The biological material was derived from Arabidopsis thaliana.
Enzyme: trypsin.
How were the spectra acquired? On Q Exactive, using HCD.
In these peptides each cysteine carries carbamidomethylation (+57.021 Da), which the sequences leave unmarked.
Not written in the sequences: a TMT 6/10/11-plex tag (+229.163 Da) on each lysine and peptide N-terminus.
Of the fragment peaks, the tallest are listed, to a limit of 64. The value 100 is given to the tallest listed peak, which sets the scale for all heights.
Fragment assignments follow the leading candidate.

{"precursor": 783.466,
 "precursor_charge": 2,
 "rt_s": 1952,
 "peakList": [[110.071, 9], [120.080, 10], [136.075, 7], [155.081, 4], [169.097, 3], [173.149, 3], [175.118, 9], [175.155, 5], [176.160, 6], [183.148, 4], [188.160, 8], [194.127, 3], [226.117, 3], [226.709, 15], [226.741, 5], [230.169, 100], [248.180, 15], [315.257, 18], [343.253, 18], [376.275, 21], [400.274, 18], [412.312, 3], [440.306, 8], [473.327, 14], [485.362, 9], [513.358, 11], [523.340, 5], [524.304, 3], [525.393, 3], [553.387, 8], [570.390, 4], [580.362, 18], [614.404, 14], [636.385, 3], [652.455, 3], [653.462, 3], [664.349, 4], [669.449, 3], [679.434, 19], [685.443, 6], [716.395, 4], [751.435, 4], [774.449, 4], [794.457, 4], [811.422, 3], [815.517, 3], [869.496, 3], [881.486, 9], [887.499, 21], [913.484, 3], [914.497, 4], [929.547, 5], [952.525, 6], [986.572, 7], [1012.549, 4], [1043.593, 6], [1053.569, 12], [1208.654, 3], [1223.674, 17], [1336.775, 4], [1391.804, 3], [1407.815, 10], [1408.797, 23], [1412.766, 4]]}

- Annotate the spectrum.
  immonium F at 120.080; whole tag at 230.169; a(1) at 315.257; b(1) at 343.253; y(1) at 376.275; b(2) at 400.274; a(3) at 485.362; b(3) at 513.358; y(2) at 523.340; y(3) at 580.362; b(4) at 614.404; y(4) at 679.434; b(5) at 685.443; precursor-18(2+) at 774.449; y(5) at 794.457; b(7)-18 at 869.496; y(6) at 881.486; b(7) at 887.499; y(7) at 952.525; b(8) at 986.572; b(9) at 1043.593; y(8) at 1053.569; y(10) at 1223.674

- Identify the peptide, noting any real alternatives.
  IGITASDVGFK (prob. 99%)

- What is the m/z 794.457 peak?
  The annotation at m/z 794.457 is y(5), which stands for the last 5 residues (DVGFK), charge 1+.

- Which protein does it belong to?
  Histidine--tRNA ligase, chloroplastic/mitochondrial (At3g46100, O82413), residues 216 to 226 (not unique: other genes encoding it, 8).

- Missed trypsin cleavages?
  No.

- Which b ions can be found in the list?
  b1, b2, b3, b4, b5, b7, b8 and b9.